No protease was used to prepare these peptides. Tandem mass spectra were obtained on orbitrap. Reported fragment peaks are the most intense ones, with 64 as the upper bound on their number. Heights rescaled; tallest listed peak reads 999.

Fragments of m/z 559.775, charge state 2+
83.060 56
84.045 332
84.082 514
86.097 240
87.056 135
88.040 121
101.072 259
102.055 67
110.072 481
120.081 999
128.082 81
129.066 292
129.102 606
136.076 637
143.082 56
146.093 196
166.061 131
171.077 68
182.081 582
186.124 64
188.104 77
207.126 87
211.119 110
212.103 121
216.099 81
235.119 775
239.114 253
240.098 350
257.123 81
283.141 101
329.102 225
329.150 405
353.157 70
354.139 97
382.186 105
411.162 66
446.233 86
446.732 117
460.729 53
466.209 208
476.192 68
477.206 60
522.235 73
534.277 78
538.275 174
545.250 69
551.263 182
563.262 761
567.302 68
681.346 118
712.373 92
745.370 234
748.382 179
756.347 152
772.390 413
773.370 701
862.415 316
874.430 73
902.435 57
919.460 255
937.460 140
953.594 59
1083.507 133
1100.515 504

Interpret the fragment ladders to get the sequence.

At charge 2+, a precursor m/z of 559.775 gives a neutral mass of 1117.535 Da.

The y ladder begins at 19.018 (water plus a proton) and is read from the C-terminus:
y1 182.081: +163.063 = Y
y2 329.150: +147.069 = F
y3 466.209: +137.059 = H
y4 563.262: +97.053 = P
y6 748.382: +185.120 = tentatively G + K, order unknown
y7 862.415: +114.033 = N
Interval from the last y ion to the full peptide (MH+): 256.13 = a mass that would fit Q + Q

b-ion ladder, read starting at the N-terminus, from a single proton (1.007):
b2 257.123: +256.116 = a mass that would fit Q + Q
b 937.460: +680.337 = a gap that this step does not resolve
Gap from the last b ion to MH+ - H2O: 163.07 = Y

Sequence with mass gaps: {256.116}N{185.120}PHFY.

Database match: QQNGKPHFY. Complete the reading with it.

256.116 Da is QQ, whose residues add up to 256.117.
185.120 Da is GK, whose residues add up to 185.116.
Whole peptide: calculated 1117.530 Da, measured 1117.535.

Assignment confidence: 99%
Peak labels: imm Q-NH3 (84.045); imm K-NH3 (84.082); imm N (87.056); a(1) (101.072); imm H (110.072); imm F (120.081); imm Y (136.076); y(1) (182.081); internal GK (186.124); internal PH-CO (207.126); internal PH (235.119); b(2)-H2O (239.114); b(2)-NH3 (240.098); b(2) (257.123); y(2) (329.150); b(3)-H2O (353.157); b(3)-NH3 (354.139); internal PHF (382.186); b(4)-NH3 (411.162); b(8)-NH3++ (460.729); y(3) (466.209); b(5)-H2O (538.275); y(4)-H2O (545.250); parent-NH3++ (551.263); y(4) (563.262); y(6) (748.382); b(7)-H2O (772.390); b(7)-NH3 (773.370); y(7) (862.415); b(8)-H2O (919.460); b(8) (937.460)